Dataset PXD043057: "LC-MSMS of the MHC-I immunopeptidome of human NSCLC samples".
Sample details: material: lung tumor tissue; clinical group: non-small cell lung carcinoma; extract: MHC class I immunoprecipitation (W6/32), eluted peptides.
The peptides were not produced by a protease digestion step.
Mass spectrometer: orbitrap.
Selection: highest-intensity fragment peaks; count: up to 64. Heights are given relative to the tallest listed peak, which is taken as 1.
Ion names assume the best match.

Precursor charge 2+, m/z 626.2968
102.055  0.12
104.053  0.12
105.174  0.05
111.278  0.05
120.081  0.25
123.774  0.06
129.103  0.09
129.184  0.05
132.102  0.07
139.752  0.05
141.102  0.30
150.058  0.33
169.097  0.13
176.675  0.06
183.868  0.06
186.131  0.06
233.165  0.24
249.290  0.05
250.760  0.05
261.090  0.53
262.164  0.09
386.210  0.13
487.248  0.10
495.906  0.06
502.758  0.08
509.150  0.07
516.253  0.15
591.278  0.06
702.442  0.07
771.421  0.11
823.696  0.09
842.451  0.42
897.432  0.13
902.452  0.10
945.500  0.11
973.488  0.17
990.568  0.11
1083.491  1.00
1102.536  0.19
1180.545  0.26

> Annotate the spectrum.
[(1083.491, "y9"), (261.090, "y2-H2O"), (842.451, "b8"), (150.058, "y1"), (141.102, "a2"), (1180.545, "y10"), (120.081, "imm. F"), (1102.536, "b10"), (973.488, "b9"), (897.432, "y7"), (169.097, "b2"), (104.053, "imm. M"), (102.055, "imm. E"), (945.500, "a9"), (487.248, "b9++")]

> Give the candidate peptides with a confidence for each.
{"APGEFRAIMEM": 0.98}

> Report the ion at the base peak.
At m/z 1083.491 the ion is y9, which denotes the last 9 residues (GEFRAIMEM), charge 1+.

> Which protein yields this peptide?
Double-stranded RNA-specific adenosine deaminase (ADAR, P55265), residues 469 to 479.

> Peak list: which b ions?
b2, b8, b9 and b10.

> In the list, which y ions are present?
y1, y7, y9 and y10.